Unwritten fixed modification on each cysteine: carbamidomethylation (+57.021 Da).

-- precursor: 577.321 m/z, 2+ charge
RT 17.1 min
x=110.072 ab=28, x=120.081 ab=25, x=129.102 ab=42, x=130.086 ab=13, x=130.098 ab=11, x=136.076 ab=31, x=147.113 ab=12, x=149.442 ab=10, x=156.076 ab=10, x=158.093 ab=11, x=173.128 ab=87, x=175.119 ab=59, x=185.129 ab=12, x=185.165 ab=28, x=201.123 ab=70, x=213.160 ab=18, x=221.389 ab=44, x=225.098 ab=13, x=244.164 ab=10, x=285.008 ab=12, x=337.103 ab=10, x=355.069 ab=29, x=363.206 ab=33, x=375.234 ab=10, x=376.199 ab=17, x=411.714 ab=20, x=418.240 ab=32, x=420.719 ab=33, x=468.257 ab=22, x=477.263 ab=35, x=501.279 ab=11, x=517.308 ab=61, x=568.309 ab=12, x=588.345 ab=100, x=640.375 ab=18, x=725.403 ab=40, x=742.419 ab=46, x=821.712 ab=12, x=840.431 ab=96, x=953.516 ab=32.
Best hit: SLLDHAVTAAR (firm, 99%)
Modifications: none
Elemental formula: C49H84N16O16
Calculated mass: 1152.6251 Da
Intensity explained: 63%
Backbone bonds with an ion: 7 of 10
Residues the ladder does not order: S1-L2, T8-A10
Fragment annotation: 110.072 is imm(H), 158.093 is y(1)-NH3, 173.128 is a(2), 175.119 is y(1), 201.123 is b(2), 363.206 is y(7)++, 411.714 is y(8)-H2O++, 418.240 is y(4), 420.719 is y(8)++, 468.257 is y(9)-H2O++, 477.263 is y(9)++, 517.308 is y(5), 568.309 is precursor-H2O++, 588.345 is y(6), 725.403 is y(7), 840.431 is y(8), 953.516 is y(9)

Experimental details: Ancient human dental calculus specimens were analysed to compare how the demineralisation acid (EDTA or HCl) and the protein extraction method (ultrafiltration, acetone precipitation or SP3 magnetic beads) affect recovered proteome complexity and sequence coverage. Soluble and insoluble (GuHCl) protein fractions were processed separately or pooled, with extraction blanks run alongside. Recorded for this sample: organism: Homo sapiens; material: ancient dental calculus; protein fraction: insoluble (GuHCl). The protease here was trypsin.